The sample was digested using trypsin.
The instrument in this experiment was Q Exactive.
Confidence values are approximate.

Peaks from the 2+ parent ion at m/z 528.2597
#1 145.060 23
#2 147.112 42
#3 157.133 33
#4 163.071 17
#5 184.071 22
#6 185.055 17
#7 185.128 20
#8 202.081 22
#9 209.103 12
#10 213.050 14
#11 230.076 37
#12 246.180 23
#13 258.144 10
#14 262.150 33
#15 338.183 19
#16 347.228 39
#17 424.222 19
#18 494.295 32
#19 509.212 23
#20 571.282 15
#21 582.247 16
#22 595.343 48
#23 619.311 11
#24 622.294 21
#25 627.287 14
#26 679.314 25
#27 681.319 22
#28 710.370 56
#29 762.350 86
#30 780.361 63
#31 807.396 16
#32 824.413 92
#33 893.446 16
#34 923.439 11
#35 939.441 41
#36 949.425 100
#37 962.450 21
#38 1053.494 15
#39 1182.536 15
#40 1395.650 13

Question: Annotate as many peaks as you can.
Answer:
y2: 163.07
b2: 209.10
b5: 509.21
b6: 622.29
b7: 679.31
b8: 780.36
b9: 893.45
y2-H2O: 145.06
y3-H2O: 258.14
b8-H2O: 762.35

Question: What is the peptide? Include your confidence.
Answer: AHGQDLGTLGS (confidence 99%)

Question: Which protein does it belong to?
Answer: Collagen alpha-3(IV) chain (COL4A3, Q01955), residues 1482 to 1492.